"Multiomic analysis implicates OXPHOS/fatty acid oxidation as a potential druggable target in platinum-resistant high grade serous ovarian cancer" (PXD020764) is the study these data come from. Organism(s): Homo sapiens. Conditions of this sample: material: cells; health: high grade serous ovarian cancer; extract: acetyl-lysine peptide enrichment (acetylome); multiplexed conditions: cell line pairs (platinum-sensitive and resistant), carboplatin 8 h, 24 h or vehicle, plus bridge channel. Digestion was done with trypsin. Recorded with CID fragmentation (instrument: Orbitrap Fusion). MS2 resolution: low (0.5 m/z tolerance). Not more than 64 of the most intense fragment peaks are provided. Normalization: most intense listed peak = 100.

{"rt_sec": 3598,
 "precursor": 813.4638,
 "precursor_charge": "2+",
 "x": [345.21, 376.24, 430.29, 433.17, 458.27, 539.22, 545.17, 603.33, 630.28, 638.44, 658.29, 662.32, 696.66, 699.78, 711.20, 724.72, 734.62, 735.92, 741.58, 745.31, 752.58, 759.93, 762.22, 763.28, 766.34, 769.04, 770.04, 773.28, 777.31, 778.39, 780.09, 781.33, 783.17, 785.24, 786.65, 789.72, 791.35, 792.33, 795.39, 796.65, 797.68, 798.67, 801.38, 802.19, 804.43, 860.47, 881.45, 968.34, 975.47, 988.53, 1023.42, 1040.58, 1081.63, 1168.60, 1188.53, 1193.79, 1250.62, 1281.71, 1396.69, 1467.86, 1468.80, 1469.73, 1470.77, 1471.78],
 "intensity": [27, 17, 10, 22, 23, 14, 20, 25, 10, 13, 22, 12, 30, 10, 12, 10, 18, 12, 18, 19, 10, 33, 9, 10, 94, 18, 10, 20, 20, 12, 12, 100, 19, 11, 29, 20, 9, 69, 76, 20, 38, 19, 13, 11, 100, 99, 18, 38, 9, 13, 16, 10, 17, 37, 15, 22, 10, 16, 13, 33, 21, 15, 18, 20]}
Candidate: (tmt)-DISLSDYK(ac)GK(tmt)
Certainty: near certain, 99%
Modifications: a TMT 6/10/11-plex tag on the N-terminus, acetylation on K8 and a TMT 6/10/11-plex tag on K10
Chemical formula: C67[13C]8H122N14[15N]2O23
Calculated mass: 1624.9078 Da
Mass error: +3.2 ppm
Intensity explained: 41%
Bonds covered: 9 of 9
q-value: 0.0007
Source protein: Peroxiredoxin-1 (PRDX1, Q06830)
Residues: 28-37
Organism: Homo sapiens
Precursor neutral mass: 1624.913 Da
Ion assignments: 345.21 [b1] | 376.24 [y1] | 430.29 [a2] | 433.17 [y2] | 458.27 [b2] | 545.17 [b3] | 603.33 [y3] | 630.28 [a4] | 658.29 [b4] | 745.31 [b5] | 766.34 [y4] | 804.43 [precursor-H2O²⁺] | 860.47 [b6] | 881.45 [y5] | 968.34 [y6] | 1023.42 [b7] | 1081.63 [y7] | 1168.60 [y8] | 1250.62 [b9] | 1281.71 [y9]